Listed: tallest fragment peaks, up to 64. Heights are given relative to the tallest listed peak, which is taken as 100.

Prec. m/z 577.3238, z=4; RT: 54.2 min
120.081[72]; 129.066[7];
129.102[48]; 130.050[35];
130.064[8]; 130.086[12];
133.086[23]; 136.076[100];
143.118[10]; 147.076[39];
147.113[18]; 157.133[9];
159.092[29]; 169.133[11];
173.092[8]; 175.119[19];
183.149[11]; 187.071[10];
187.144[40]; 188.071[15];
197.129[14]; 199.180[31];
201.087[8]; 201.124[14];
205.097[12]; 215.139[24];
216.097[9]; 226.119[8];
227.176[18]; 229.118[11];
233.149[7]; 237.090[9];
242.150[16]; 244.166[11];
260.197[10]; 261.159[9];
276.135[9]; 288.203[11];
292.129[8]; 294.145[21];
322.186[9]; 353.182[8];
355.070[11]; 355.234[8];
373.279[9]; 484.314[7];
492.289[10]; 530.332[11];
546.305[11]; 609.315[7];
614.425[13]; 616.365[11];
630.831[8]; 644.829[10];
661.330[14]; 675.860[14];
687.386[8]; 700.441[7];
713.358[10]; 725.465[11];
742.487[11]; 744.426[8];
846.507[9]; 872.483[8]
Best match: FRLEN[+0.9840]GKEELALYQIQLLK
ID confidence: firm, 98%
Mods: deamidation on N5 | Calculated mass: 2305.2682 Da | Mass error: -0.9 ppm | Share of listed intensity explained: 39% | Backbone bonds with an ion: 9 of 18 | Precursor neutral mass: 2305.266 Da | Order not shown by the fragments: F1-E4, G6-L10, L12-Y13, I15-Q16
Annotated peaks: imm Y at 136.076, imm F at 120.081, y1-18 at 129.102, y3^2 at 187.144, y1 at 147.113, b5 at 661.330, y5 at 614.425, y1-17 at 130.086, y6 at 742.487, b4 at 546.305, y2 at 260.197, b11^2 at 644.829, y3 at 373.279, y15-17^2 at 872.483, int IQL at 355.234, y4-17 at 484.314, b10^2 at 609.315

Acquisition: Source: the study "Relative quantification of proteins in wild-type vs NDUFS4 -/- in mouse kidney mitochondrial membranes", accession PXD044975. Taxonomy: Mus musculus. Sample details: material: kidney mitochondrial membranes; genotype: wild type; health: healthy; time: age 4-5 weeks. For digestion, trypsin was used. Instrument: Q Exactive HF; fragmentation: HCD.